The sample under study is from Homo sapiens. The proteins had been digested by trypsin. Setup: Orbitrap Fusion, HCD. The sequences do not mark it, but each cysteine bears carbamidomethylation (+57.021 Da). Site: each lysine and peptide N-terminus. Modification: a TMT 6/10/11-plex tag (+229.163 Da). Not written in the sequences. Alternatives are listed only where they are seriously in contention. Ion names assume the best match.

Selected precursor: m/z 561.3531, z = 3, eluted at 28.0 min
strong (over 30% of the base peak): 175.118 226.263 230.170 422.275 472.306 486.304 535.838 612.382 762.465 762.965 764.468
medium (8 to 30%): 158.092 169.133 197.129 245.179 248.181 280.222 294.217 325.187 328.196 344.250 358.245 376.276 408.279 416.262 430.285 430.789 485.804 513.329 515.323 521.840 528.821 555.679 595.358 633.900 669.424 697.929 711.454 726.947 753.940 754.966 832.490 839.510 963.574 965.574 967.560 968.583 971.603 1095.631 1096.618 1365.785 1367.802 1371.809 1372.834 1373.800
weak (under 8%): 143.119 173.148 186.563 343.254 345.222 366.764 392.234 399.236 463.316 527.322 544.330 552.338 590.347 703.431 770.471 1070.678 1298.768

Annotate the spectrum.
  175.118 y1 +R
  345.222 y3 +GI
  416.262 y4 +A
  515.323 y5 +V
  612.382 y6 +P
  711.454 y7 +V
  839.510 y8 +Q
  967.560 y9 +Q
  1095.631 y10 +Q
  294.217 b1²⁺ +K
  358.245 b2²⁺ +Q
  422.275 b3²⁺ +Q
  971.603 b4 +Q
  486.304 b4²⁺
  1070.678 b5 +V
  535.838 b5²⁺
  633.900 b7²⁺ +PV
  669.424 b8²⁺ +A
  697.929 b9²⁺ +G
  158.092 y1-NH3
  328.196 y3-NH3
  399.236 y4-NH3
  595.358 y6-NH3
  527.322 b5-NH3²⁺
  555.679 prec-NH3³⁺
  169.133 int. VP-CO
  197.129 int. VP
  325.187 int. QVP
  230.170 tag ion

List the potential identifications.
KQQQVPVAGIR 99%

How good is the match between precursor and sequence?
Expected m/z 561.3541; deviation -1.8 ppm.

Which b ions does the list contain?
b1, b2, b3, b4, b5, b7, b8 and b9.